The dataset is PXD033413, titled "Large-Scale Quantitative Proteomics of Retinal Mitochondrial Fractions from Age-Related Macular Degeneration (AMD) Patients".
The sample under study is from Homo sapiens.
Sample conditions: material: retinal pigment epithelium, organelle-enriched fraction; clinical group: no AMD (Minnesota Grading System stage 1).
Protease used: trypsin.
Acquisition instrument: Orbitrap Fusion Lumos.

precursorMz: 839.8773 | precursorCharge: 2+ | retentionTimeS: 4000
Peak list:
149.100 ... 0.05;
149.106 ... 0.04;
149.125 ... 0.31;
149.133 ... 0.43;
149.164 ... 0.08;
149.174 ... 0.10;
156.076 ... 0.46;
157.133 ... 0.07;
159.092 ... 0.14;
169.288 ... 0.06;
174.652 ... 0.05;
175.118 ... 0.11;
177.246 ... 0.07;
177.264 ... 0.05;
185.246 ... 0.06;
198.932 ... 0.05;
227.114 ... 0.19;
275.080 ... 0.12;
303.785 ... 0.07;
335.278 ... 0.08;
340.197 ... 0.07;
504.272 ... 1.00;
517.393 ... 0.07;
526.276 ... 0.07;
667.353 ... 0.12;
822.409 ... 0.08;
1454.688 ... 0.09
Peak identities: 156.08 y1+; 227.11 y2+; 340.20 y3+; 526.28 y4+; 275.08 b2+; 159.09 imm W
Candidates, best first:
1) NC[Carbamidomethyl]EEKDYTIWLAH: 90%
Calculated monoisotopic mass: 1677.7457 Da
Error: -3.4 ppm
Explained intensity: 26%
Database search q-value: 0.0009
Source protein: Sortilin (SORT1, Q99523)
Location: 611-623